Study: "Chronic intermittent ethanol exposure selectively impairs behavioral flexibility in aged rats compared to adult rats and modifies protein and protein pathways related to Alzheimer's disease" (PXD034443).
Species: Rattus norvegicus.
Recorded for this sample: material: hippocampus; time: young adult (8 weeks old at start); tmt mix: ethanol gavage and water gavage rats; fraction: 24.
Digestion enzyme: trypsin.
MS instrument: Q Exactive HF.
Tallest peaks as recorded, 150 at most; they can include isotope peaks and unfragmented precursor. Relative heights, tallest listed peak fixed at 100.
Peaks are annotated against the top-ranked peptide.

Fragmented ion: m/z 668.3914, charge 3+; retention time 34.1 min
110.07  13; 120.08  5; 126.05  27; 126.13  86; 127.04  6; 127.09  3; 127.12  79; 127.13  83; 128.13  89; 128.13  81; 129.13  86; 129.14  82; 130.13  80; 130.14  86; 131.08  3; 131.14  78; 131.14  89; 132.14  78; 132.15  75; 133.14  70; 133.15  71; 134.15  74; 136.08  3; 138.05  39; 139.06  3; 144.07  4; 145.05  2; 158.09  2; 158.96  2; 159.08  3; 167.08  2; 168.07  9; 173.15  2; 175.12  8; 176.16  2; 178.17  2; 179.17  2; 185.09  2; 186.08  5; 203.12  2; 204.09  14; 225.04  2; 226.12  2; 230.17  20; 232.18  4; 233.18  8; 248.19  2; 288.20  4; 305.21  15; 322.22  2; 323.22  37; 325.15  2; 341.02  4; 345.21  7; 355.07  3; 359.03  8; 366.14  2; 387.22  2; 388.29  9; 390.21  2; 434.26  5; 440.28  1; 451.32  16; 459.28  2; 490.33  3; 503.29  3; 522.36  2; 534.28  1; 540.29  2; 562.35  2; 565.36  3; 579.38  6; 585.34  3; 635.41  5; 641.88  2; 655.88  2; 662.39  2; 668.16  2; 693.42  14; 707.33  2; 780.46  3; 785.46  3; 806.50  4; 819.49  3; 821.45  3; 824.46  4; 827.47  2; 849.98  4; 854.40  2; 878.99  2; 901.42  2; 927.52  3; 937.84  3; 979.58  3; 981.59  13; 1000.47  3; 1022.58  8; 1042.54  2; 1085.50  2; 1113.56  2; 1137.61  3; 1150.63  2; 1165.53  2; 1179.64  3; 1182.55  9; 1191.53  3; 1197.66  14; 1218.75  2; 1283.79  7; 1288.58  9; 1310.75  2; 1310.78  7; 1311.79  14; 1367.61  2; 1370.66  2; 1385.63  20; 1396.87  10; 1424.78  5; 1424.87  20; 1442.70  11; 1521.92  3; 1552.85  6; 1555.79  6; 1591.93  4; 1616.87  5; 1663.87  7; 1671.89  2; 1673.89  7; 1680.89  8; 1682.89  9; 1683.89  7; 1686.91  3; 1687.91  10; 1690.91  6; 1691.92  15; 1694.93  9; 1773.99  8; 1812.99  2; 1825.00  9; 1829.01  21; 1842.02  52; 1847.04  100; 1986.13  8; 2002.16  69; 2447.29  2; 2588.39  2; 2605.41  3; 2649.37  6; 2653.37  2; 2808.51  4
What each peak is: 126.13 reporter; 127.12 reporter; 127.13 reporter; 128.13 reporter; 128.13 reporter; 129.13 reporter; 129.14 reporter; 130.13 reporter; 130.14 reporter; 131.14 reporter; 131.14 reporter; 132.14 reporter; 132.15 reporter; 133.14 reporter; 133.15 reporter; 134.15 reporter; 305.21 whole tag; 434.26 b(1); 451.32 y(1); 562.35 y(2)-NH3; 579.38 y(2); 655.88 b(6)^2; 662.39 precursor-H2O^3; 693.42 y(3); 785.46 y(8)^2; 806.50 y(4); 981.59 b(3); 1022.58 y(6); 1137.61 y(7); 1179.64 b(5)-H2O; 1197.66 b(5); 1310.75 b(6); 1424.78 b(7); 1552.85 b(8)
Ranked matches:
- [TMTpro]-EK[TMTpro]DSELNQK[TMTpro]	0.90
Modifications: a TMTpro tag on the N-terminus, a TMTpro tag on K2 and a TMTpro tag on K9; Monoisotopic mass: 2002.1517 Da; Mass error: +0.4 ppm; Share of listed intensity explained: 62%; Bonds covered: 7 of 8; Neutral mass: 2002.152 Da; Stretches of unproven order: S4-E5